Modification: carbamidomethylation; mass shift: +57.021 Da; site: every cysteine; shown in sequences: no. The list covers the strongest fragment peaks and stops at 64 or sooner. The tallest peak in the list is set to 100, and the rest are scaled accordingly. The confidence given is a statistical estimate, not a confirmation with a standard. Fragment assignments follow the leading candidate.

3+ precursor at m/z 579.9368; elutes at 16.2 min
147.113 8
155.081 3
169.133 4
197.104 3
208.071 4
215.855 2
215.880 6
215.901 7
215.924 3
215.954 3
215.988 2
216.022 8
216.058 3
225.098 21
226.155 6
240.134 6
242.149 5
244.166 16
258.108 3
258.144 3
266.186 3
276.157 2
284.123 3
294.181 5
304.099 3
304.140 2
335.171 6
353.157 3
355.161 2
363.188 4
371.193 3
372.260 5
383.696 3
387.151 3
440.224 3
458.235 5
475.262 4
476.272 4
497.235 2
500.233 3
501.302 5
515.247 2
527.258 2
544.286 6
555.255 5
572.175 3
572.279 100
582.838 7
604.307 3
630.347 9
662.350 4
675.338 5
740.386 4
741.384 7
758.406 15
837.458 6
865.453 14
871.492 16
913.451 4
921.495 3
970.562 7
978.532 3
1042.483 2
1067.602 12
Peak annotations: 147.11 is y1 | 276.16 is y2 | 363.19 is y3 | 476.27 is y4 | 662.35 is y5 | 913.45 is y8 | 225.10 is b2 | 353.16 is b3 | 258.14 is y2-H2O | 197.10 is a2
Putative peptide: SHQNTQEGGHWLSEK
Estimated confidence: fairly confident
Alternatives: none close
Monoisotopic mass: 1736.7867 Da
Share of listed intensity explained: 13%
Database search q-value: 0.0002
From protein: Dickkopf like acrosomal protein 1 (DKKL1, A0A3Q1MP85)
Protein positions: 230-244
Species: Bos taurus
Residues whose order the peaks leave open: S1-H2, N4-E7, G8-H10
Probable second peptide in the scan: GPEAQAESAAAR/2 at m/z 579.28, with 155.08 is b2 | 284.12 is b3 | 355.16 is b4 | 475.26 is y5 | 604.31 is y6 | 675.34 is y7

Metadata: The sample was taken from Bos taurus. Recorded for this sample: material: anterior pituitary; time: 21 weeks of age. Enzyme used for proteolysis: trypsin. The peptide ions were fragmented by HCD; the mass spectrometer was Q Exactive HF.